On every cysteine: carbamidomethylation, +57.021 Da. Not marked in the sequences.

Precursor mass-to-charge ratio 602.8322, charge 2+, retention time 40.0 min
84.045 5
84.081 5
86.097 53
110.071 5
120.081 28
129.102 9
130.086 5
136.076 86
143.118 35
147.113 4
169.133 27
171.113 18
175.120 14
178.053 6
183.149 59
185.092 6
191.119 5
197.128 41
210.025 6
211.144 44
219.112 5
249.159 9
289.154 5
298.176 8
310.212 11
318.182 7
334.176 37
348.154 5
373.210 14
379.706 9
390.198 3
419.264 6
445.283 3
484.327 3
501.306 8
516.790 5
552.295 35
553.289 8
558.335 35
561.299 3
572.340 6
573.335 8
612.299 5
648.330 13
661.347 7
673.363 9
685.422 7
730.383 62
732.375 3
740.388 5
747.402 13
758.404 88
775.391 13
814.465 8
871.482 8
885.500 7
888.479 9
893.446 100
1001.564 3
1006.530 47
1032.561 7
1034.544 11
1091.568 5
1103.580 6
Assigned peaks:
147.113	y1 +K
390.198	y3 +NE
661.347	y6 +GTL
758.404	y7 +P
379.706	y7++
871.482	y8 +L
1034.544	y9 +Y
1091.568	y10 +G
171.113	b2 +LG
334.176	b3 +Y
129.102	y1-H2O
130.086	y1-NH3
740.388	y7-H2O
143.118	a2
612.299	int(PGTLNE)
84.045	immonium E-H2O
84.081	immonium K-NH3
86.097	immonium L/I
136.076	immonium Y
Top hit: LGYLPGTLNEK
P(correct): 90%
Lower-ranked matches: AVSSLVSAVESR [5%]
Precursor mass error: -0.1 ppm; Matched intensity: 35%; Bonds covered: 7 of 10; Observed mass: 1203.650 Da
Probable co-eluting peptide: VPLYGDGLNVR, charge 2, m/z 601.83; its peaks: y1 175.120, b2 197.128, b3 310.212, y5 558.335, y6 673.363, y7 730.383, y8 893.446, y9 1006.530, y10 1103.580

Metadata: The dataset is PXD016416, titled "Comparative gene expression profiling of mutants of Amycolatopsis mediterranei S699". Source organism: Amycolatopsis mediterranei S699. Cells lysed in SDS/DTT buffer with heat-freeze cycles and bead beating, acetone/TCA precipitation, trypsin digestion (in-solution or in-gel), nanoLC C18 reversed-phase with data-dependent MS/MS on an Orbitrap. Sample details: material: cells. The digest was prepared with trypsin. The peptides were measured on Q Exactive.